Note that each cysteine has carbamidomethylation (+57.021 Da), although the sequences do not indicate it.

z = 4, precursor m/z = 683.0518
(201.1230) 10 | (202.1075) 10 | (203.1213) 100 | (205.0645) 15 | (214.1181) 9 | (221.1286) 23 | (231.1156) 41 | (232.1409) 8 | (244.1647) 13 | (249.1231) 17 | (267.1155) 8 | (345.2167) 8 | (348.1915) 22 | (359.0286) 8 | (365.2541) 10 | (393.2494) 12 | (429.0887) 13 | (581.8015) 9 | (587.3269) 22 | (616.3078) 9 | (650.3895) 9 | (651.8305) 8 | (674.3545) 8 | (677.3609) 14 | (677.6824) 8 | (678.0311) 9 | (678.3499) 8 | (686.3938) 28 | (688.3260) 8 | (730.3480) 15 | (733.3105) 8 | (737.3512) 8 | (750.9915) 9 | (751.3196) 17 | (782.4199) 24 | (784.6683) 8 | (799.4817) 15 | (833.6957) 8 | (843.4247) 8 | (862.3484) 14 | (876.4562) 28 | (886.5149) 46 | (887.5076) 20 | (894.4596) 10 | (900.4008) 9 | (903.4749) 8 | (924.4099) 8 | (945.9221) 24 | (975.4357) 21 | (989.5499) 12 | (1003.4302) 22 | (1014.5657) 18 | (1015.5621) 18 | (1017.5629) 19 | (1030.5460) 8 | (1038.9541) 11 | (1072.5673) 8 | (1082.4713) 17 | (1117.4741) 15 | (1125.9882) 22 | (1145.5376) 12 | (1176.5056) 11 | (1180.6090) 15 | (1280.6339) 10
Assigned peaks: y2 +PK at 244.1647, y6 at 616.3078, y7 +N at 730.3480, y8 +L at 843.4247, y13^2+ at 688.3260, y19^2+ at 1003.4302, y20^2+ +A at 1038.9541, y21^2+ +S at 1082.4713, y22^2+ +S at 1125.9882, y23^2+ +T at 1176.5056, b2 +MV at 231.1156, y4-18^2+ at 214.1181, y22-17^2+ at 1117.4741, a2 at 203.1213, internal-VFT at 348.1915
Peptide candidates:
1. MVFTSSADGGSYICTGTLLNNGNSPK with a calcium ion in place of two protons (+37.947 Da); the site is not settled (0.40)
Measured neutral mass: 2728.178 Da

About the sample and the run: Enzymatic digestion was performed using trypsin. The instrument was Q Exactive HF-X, and the fragmentation method was HCD.